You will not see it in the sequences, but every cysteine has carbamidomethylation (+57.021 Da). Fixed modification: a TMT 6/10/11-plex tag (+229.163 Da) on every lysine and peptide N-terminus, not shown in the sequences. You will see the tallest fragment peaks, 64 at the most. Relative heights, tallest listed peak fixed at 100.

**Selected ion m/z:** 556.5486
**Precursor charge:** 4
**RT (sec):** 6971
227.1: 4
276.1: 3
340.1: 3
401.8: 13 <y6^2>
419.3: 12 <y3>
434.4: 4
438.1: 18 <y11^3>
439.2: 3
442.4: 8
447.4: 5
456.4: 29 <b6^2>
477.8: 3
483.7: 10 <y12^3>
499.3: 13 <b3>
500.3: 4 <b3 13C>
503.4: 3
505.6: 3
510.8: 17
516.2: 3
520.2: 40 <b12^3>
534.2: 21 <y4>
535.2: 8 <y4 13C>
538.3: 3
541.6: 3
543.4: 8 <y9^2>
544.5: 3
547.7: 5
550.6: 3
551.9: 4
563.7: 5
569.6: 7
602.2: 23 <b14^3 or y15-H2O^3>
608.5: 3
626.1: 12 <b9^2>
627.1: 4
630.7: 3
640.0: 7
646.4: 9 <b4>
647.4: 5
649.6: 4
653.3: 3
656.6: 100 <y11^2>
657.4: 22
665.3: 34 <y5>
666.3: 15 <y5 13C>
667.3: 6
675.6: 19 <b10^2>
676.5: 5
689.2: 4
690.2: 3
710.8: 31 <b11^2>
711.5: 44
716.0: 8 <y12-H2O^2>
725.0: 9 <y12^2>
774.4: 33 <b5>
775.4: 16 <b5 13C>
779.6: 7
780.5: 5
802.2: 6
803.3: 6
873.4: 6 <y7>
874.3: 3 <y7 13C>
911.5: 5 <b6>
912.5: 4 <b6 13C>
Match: GIVFQHPEIVAHMDLMR isolated at M+1, probability 85%
Calculated monoisotopic mass: 2221.1703 Da; Explained intensity: 69%; Cleavages seen: 11 of 16; Source protein: Laminin subunit alpha-2 (LAMA2, P24043); Measured neutral mass: 2222.165 Da (M+1 peak); Order not fixed by the main ion series: G1-V3, P7-E8, L15-R17

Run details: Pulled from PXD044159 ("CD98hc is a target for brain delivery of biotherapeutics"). The analysed material came from Homo sapiens. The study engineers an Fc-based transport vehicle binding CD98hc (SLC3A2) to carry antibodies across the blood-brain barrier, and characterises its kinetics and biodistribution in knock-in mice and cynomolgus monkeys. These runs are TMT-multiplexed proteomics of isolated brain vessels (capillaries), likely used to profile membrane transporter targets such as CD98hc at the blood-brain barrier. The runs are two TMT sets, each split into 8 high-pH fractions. The proteins had been digested by trypsin. The instrument in this experiment was Orbitrap Fusion; ions were fragmented by CID. Expect fragment mass errors of up to 0.5 m/z.